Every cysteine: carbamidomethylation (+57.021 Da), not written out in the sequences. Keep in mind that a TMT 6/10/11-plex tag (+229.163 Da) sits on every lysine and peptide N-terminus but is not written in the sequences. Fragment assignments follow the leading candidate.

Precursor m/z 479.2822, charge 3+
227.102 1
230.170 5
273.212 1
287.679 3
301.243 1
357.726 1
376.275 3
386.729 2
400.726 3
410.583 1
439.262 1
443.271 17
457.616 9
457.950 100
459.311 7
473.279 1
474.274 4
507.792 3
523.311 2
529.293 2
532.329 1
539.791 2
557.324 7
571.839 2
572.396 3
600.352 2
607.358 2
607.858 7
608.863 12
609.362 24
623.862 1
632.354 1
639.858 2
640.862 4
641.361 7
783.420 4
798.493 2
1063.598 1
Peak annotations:
y(1)+: 376.275
y(2)+: 523.311
b(3)++: 287.679
b(5)++: 400.726
y(2)-CH4SO+: 459.311
y(3)-CH4SO+: 572.396
y(5)-CH4SO+: 798.493
b(3)-NH3+: 557.324
b(5)-NH3+: 783.420
p-CH4SO+++: 457.950
p-H2O+++: 473.279
cleaved tag: 230.170
Proposed peptide: STRPEIM[Oxidation]K
How sure: 90%
Modifications: oxidation on M7; Molecular formula: C56[13C]8H112N14[15N]2O18S; Error: -1.6 ppm; Backbone bonds with an ion: 4 of 7; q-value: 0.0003; Protein match: NAD(P)H-dependent D-xylose reductase-like protein (CTHT_0056950, G0SCE7); Position in protein: 275-282; Taxon: Chaetomium thermophilum; Order taken from the database: S1-R3, P4-E5

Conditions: Sample source (organism): Thermochaetoides thermophila. Conditions of this sample: strain: CGMCC 3.17990; material: mycelium; medium: CCM medium; time: 3 days growth; temperature: 30, 50 and 55 °C mixed in one TMT set; fraction: 12. Enzymatic digestion was performed using trypsin. Fragmentation: HCD; instrument: Q Exactive Plus.